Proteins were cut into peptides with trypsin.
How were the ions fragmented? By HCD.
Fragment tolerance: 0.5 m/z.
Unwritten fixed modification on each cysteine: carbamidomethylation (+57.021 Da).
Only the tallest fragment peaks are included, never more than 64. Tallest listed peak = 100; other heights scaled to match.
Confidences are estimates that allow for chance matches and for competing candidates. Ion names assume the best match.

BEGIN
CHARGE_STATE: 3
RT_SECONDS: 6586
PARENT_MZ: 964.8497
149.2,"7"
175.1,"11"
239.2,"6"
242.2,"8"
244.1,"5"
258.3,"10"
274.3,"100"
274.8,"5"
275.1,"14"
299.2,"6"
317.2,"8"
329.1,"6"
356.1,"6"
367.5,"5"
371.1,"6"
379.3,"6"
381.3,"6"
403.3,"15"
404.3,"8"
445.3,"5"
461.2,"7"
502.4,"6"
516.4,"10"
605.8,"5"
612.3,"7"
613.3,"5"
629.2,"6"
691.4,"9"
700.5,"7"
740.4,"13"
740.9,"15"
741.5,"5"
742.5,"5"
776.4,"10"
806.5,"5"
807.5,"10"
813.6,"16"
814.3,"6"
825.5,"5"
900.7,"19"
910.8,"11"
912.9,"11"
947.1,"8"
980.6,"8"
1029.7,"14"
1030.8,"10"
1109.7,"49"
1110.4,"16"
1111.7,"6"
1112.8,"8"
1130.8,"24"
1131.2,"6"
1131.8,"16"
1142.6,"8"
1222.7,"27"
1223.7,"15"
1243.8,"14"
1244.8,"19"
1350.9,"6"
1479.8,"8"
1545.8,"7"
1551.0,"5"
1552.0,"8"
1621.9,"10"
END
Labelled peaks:
274.3 y2
1109.7 b11
1222.7 b12
1130.8 y10
900.7 y8
813.6 y7
1223.7 b12 isotope
403.3 y3
1243.8 y11
1029.7 y9
740.4 b14^2
175.1 y1
516.4 y4
1621.9 a16
1030.8 y9 isotope
691.4 b7
980.6 b10
1479.8 b14
1551.0 b15
825.5 b16^2
806.5 b8
Possible peptides:
  VN(-nh3)GRPLADSSELQEAVLTESALLLEVR (prob. 65%)